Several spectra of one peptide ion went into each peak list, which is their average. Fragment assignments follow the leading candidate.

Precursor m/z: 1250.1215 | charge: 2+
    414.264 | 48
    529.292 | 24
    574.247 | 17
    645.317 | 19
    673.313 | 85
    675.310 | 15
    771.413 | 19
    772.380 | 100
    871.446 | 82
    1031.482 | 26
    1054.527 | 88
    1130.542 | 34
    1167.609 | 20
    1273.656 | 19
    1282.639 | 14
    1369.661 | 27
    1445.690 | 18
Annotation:
| m/z | ion |
|---|---|
| 414.26 | y4+ |
| 529.29 | y5+ |
| 771.41 | y7+ |
| 1054.53 | y10+ |
| 1167.61 | y11+ |
| 1282.64 | y12+ |
| 1369.66 | y13+ |
| 574.25 | b5+ |
| 673.31 | b6+ |
| 772.38 | b7+ |
| 871.45 | b8+ |
| 1031.48 | b9+ |
| 1130.54 | b10+ |
| 1445.69 | b13+ |
| 645.32 | a6+ |
Proposed peptide: VMLDDVVVC[Carbamidomethyl]VSDLPDAELDPAVK
Reliability: 0.99
Modified residues: carbamidomethylation on C9
Calculated mass: 2498.2284 Da

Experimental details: Source species: Zea mays. The technique used to fragment the peptides was CID.